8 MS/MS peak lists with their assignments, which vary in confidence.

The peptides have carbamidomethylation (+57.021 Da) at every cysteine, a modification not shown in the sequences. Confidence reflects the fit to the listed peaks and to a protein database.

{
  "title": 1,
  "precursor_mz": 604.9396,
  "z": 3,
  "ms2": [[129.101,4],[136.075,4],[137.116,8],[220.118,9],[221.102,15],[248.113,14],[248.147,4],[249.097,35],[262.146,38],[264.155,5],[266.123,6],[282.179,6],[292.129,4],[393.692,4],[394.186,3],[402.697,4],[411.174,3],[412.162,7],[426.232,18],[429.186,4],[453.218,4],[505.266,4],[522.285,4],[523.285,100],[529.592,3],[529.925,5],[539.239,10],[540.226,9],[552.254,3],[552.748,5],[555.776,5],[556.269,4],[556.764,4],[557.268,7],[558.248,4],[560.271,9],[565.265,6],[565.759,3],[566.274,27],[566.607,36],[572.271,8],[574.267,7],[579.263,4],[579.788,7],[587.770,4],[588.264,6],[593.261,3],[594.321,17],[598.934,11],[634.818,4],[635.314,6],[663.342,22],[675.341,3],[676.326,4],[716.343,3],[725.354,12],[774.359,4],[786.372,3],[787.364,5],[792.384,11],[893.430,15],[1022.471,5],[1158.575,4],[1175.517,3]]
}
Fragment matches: 136.075: immonium Y, 248.113: b(2)-H2O, 249.097: b(2)-NH3, 262.146: y(5) 2+, 266.123: b(2), 282.179: y(2), 292.129: internal YQ, 402.697: b(6)-H2O 2+, 411.174: b(3)-H2O, 412.162: b(3)-NH3, 426.232: y(4), 429.186: b(3), 453.218: b(7)-H2O 2+, 523.285: y(5), 539.239: b(4)-H2O, 594.321: y(6), 598.934: parent-H2O 3+, 663.342: y(7)-H3PO4, 675.341: b(5)-H2O, 676.326: b(5)-NH3, 725.354: y(13)-H3PO4 2+, 792.384: y(8)-H3PO4, 893.430: y(9)-H3PO4, 1022.471: y(10)-H3PO4, 1158.575: y(11)-H3PO4
Proposed sequence: QHYQK[+8.0142]ETES[+79.9663]APGSPR[+10.0083]
Estimated confidence: strong, 95%
Bond coverage: 6 of 14
Protein: La-related protein 1 (LARP1, Q6PKG0)
Taxon: Homo sapiens
Precursor neutral mass: 1811.797 Da
Order not fixed by the main ion series: Q1-H2, Q4-S9, G12-S13, P14-R15

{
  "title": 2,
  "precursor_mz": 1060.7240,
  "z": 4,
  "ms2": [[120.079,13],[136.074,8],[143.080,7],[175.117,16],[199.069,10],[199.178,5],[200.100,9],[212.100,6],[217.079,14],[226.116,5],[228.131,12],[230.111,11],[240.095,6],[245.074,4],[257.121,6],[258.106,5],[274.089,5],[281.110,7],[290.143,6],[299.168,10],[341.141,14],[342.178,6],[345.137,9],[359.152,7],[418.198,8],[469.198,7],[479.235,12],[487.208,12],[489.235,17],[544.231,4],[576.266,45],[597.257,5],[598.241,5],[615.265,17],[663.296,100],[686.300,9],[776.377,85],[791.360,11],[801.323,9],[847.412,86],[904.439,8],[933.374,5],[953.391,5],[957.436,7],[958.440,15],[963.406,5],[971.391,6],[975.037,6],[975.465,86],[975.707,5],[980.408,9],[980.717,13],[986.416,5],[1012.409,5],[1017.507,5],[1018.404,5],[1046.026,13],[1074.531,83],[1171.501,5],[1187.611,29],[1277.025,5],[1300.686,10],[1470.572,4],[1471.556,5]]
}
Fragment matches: 120.079: immonium F, 136.074: immonium Y, 143.080: b(2), 175.117: y(1), 199.069: internal SE-H2O, 200.100: internal QA, 212.100: b(3)-H2O, 217.079: internal SE, 228.131: internal VQ, 230.111: b(3), 240.095: internal EQ-H2O, 245.074: internal DE, 257.121: internal QQ, 258.106: internal EQ, 290.143: y(2), 299.168: internal VQA, 341.141: b(4)-H2O, 342.178: internal PPF, 345.137: internal SEQ, 359.152: b(4), 418.198: y(3), 469.198: b(5)-H2O, 479.235: y(9)-H2O 2+, 487.208: b(5), 489.235: y(4), 576.266: y(5), 597.257: b(6)-H2O, 598.241: b(6)-NH3, 615.265: b(6), 663.296: y(6), 686.300: b(7), 776.377: y(7), 801.323: b(8), 847.412: y(8), 958.440: y(9)-NH3, 971.391: b(10)-H2O, 975.465: y(9), 980.717: b(27) 3+, 1018.404: b(28) 3+, 1046.026: y(19) 2+, 1074.531: y(10), 1187.611: y(11), 1300.686: y(12), 1470.572: b(27) 2+
Proposed sequence: AASEQQADTSGGDS[+79.9663]PKDES[+79.9663]KPPFSYAQLIVQAISSAQDR
Estimated confidence: weak, 40%
Other possibilities: AASEQQADTS[+79.9663]GGDS[+79.9663]PKDESKPPFSYAQLIVQAISSAQDR - very weak, 30%; AASEQQADT[+79.9663]SGGDS[+79.9663]PKDESKPPFSYAQLIVQAISSAQDR - very weak, 10%; AASEQQADTS[+79.9663]GGDSPKDES[+79.9663]KPPFSYAQLIVQAISSAQDR - very weak, 5%
The fragments leave the site open.
Protein: Forkhead box protein K1 (FOXK1, P85037)
Taxon: Homo sapiens
Precursor neutral mass: 4238.867 Da

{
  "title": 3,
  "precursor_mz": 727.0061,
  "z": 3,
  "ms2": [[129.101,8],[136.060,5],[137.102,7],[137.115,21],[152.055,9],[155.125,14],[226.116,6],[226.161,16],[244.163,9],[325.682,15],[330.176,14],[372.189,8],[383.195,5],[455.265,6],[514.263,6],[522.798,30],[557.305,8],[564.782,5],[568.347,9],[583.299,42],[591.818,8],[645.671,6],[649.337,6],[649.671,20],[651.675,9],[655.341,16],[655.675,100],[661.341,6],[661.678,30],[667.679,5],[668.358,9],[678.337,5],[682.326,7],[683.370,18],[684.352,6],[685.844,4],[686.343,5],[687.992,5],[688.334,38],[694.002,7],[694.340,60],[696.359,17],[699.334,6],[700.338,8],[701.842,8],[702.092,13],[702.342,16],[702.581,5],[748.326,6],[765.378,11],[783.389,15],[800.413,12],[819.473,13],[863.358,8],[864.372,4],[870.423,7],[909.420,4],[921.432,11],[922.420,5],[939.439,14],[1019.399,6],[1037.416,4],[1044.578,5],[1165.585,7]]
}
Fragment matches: 137.115: y(1)-H2O, 155.125: y(1), 226.161: y(2), 330.176: b(2), 455.265: y(4), 514.263: b(4), 522.798: y(9) 2+, 557.305: y(10)-H3PO4 2+, 568.347: y(5), 683.370: y(6), 694.340: parent-H3PO4 3+, 696.359: b(6)-H3PO4, 783.389: b(7)-H3PO4, 819.473: y(7), 863.358: b(7)-H2O, 864.372: b(7)-H2O iso1, 870.423: b(8)-H3PO4, 1037.416: b(9)-H3PO4, 1044.578: y(9)
Proposed sequence: R[+10.0083]YPSS[+79.9663]ISSS[+79.9663]PQK[+8.0142]DLTQAK[+8.0142]
Estimated confidence: moderate, 80%
Other possibilities: R[+10.0083]YPSSIS[+79.9663]SS[+79.9663]PQK[+8.0142]DLTQAK[+8.0142] - very weak, 5%; R[+10.0083]YPS[+79.9663]SISSS[+79.9663]PQK[+8.0142]DLTQAK[+8.0142] - very weak, 5%
The fragments leave the site open.
Protein: Ubiquitin-associated protein 2-like (UBAP2L, Q14157)
Taxon: Homo sapiens
Precursor neutral mass: 2177.996 Da

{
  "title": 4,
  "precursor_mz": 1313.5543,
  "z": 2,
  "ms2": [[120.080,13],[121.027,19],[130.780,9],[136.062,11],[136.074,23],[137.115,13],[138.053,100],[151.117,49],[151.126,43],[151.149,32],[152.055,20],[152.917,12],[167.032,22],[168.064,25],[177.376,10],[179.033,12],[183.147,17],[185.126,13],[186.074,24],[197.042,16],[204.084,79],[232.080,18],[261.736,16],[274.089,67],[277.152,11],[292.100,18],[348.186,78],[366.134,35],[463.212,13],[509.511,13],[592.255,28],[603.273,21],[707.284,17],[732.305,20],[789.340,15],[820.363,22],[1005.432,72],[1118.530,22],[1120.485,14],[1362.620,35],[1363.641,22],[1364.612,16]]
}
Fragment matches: 120.080: immonium F, 136.074: immonium Y, 185.126: y(1), 277.152: b(2), 348.186: y(2), 463.212: y(3), 592.255: y(4), 603.273: b(5)-H3PO4, 707.284: y(5), 732.305: b(6)-H3PO4, 789.340: b(7)-H3PO4, 820.363: y(6), 1005.432: y(8), 1118.530: y(9), 1362.620: y(11), 1363.641: y(11) iso1
Proposed sequence: YIS[+79.9663]QEEGPLS[+79.9663]PFLGQLDEDYR[+10.0083]
Estimated confidence: very strong, 99%
Bond coverage: 10 of 20
Protein: Zinc finger protein 318 (ZNF318, Q5VUA4)
Taxon: Homo sapiens
Precursor neutral mass: 2625.094 Da
Order not fixed by the main ion series: Y1-I2, S3-S10, P11-F12, G14-Q15

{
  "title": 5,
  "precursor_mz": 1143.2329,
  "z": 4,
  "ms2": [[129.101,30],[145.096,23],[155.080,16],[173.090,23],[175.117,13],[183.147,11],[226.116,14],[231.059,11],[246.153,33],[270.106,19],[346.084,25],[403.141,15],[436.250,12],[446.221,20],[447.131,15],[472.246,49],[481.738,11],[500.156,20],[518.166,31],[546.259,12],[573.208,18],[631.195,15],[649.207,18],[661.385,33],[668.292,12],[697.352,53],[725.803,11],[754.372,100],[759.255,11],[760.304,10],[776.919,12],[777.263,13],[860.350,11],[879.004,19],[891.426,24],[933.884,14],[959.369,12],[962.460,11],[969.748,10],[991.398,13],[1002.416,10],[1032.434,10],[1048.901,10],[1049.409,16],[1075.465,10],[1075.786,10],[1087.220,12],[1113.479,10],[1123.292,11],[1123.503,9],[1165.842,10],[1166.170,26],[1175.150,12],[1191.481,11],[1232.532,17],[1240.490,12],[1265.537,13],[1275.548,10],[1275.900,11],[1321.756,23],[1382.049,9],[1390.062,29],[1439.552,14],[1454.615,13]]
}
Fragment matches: 145.096: a(2), 155.080: b(2)-H2O, 173.090: b(2), 175.117: y(1), 226.116: internal PGA, 231.059: internal DD, 246.153: y(2), 270.106: b(3)-H2O, 346.084: internal DDD, 403.141: b(4), 446.221: y(9) 2+, 447.131: internal TDDD, 472.246: y(4), 481.738: y(10) 2+, 500.156: b(5)-H2O, 518.166: b(5), 546.259: y(11) 2+, 631.195: b(6)-H2O, 649.207: b(6), 668.292: y(13) 2+, 697.352: y(7), 725.803: y(14) 2+, 754.372: y(8), 759.255: b(7)-H2O, 777.263: b(7), 860.350: y(17)-H3PO4 2+, 891.426: y(9), 933.884: y(18)-H3PO4 2+, 959.369: b(9)-H2O, 962.460: y(10), 991.398: y(19)-H3PO4 2+, 1002.416: y(28) 3+, 1390.062: y(27)-H3PO4 2+
Proposed sequence: ATDDDMQSLASLMSVKPSDVGNLDDFAES[+79.9663]DEDEAHGPGAPEAR
Estimated confidence: very strong, 99%
Bond coverage: 16 of 42
Protein: EH domain-binding protein 1-like protein 1 (EHBP1L1, Q8N3D4)
Taxon: Homo sapiens
Precursor neutral mass: 4568.902 Da
Order not fixed by the main ion series: A1-T2, S8-V15, K16-S29, E31-D32, P37-A39, P40-E41

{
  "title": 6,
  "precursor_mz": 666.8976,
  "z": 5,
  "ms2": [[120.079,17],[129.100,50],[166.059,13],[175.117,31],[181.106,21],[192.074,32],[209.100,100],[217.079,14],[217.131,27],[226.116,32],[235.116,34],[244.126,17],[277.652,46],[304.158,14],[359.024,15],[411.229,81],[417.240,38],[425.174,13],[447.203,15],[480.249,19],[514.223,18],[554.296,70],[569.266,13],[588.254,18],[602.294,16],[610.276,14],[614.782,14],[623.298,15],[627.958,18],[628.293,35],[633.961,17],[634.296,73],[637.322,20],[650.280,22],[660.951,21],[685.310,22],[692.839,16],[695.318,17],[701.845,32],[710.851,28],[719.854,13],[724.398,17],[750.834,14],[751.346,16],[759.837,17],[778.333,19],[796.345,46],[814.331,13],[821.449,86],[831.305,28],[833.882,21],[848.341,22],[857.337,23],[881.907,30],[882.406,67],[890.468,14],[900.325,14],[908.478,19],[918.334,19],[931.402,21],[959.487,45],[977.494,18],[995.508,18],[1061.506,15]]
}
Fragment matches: 120.079: immonium F, 175.117: y(1), 181.106: a(2), 209.100: b(2), 217.079: internal SE, 226.116: internal QP, 244.126: internal KD, 277.652: y(4) 2+, 304.158: y(2), 411.229: y(7) 2+, 417.240: y(3), 425.174: b(4), 447.203: b(8) 2+, 514.223: internal PPFGD, 554.296: y(4), 569.266: b(10) 2+, 602.294: y(10) 2+, 650.280: b(6)-H2O, 695.318: y(12) 2+, 710.851: y(13)-H3PO4 2+, 724.398: y(6), 750.834: y(13)-H2O 2+, 751.346: y(13)-H2O 2+ iso1, 759.837: y(13) 2+, 778.333: b(7)-H2O, 796.345: b(7), 821.449: y(7), 848.341: b(16)-H2O 2+, 857.337: b(16) 2+, 890.468: y(8)-H3PO4, 977.494: y(9)-H3PO4
Proposed sequence: AHSEKDQPPFGDSDDSVEADKSS[+79.9663]PGIHLER
Estimated confidence: moderate, 65%
Other possibilities: AHSEKDQPPFGDSDDSVEADKS[+79.9663]SPGIHLER - very weak, 30%
The fragments leave the site open.
Protein: Mediator of DNA damage checkpoint protein 1 (MDC1, Q14676)
Taxon: Homo sapiens
Precursor neutral mass: 3329.452 Da

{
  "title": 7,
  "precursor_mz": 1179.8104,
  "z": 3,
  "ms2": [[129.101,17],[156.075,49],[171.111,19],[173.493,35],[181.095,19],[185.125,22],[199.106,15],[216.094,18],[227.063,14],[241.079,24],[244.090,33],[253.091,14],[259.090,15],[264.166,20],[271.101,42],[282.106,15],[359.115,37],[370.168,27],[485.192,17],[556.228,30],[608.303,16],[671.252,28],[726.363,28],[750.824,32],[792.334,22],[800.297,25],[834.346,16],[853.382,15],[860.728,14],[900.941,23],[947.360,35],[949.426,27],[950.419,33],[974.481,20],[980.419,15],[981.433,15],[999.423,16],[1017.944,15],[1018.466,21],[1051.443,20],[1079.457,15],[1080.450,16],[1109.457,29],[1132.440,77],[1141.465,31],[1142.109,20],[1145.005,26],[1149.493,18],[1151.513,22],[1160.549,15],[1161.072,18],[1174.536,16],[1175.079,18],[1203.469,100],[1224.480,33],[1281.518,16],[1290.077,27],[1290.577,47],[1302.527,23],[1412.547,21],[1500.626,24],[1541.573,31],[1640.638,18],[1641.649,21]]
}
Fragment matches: 156.075: y(1), 171.111: internal VA, 181.095: internal PT-H2O, 199.106: internal PT, 253.091: y(2)-H2O, 271.101: y(2), 370.168: y(3), 485.192: y(4), 556.228: y(5), 671.252: y(6), 750.824: y(14) 2+, 792.334: y(15)-H3PO4 2+, 800.297: y(7), 947.360: y(8), 980.419: b(8), 981.433: b(8) iso1, 1109.457: b(9), 1132.440: y(10), 1203.469: y(11), 1224.480: b(10), 1281.518: b(11), 1302.527: y(12), 1412.547: b(12), 1500.626: y(14), 1541.573: b(13), 1640.638: b(14), 1641.649: b(14) iso1
Proposed sequence: TEDSIRDYEDGMEVDTT[+79.9663]PTVAGQFEDADVDH
Estimated confidence: strong, 85%
Other possibilities: TEDSIRDYEDGMEVDT[+79.9663]TPTVAGQFEDADVDH - very weak, 15%
The fragments leave the site open.
Bond coverage: 19 of 30
Protein: Methylosome subunit pICln (CLNS1A, P54105)
Taxon: Homo sapiens
Precursor neutral mass: 3536.409 Da
Order not fixed by the main ion series: T1-Y8, D15-T17, P18-T19, G22-Q23

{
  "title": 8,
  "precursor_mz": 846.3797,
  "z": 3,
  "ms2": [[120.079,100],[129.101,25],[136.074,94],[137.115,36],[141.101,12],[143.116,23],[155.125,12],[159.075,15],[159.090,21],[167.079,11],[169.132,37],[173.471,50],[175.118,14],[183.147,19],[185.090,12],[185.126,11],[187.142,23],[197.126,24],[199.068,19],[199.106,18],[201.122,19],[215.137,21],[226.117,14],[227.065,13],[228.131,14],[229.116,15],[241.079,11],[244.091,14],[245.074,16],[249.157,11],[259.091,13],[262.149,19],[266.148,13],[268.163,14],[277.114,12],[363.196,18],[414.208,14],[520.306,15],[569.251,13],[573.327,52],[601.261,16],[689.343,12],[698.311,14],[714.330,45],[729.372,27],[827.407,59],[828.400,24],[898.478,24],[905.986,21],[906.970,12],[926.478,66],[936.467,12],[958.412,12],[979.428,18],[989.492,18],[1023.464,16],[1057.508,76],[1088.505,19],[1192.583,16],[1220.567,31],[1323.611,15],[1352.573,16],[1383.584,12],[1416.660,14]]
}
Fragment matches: 136.074: immonium Y, 175.118: y(1), 262.149: y(2), 363.196: y(3), 414.208: b(7) 2+, 573.327: y(5), 714.330: b(6), 729.372: y(7)-H3PO4, 827.407: b(7), 828.400: b(7) iso1, 898.478: a(8), 926.478: b(8), 958.412: y(8), 1057.508: b(9), 1088.505: y(10)-H3PO4, 1192.583: a(10), 1220.567: b(10)
Proposed sequence: RDLAEEIVMYMNNMSS[+79.9663]PLTSR
Estimated confidence: moderate, 80%
Other possibilities: RDLAEEIVMYMNNMS[+79.9663]SPLTSR - very weak, 20%
The fragments leave the site open.
Protein: C-myc promoter-binding protein (DENND4A, Q7Z401)
Taxon: Homo sapiens
Precursor neutral mass: 2536.117 Da

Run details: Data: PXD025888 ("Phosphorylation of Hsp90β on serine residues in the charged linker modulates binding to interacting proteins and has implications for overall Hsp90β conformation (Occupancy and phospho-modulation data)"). Taxon: Homo sapiens. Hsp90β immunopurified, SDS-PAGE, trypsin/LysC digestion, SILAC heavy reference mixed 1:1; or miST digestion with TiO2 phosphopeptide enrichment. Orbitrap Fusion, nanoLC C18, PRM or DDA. Instrument for these spectra: Orbitrap Fusion.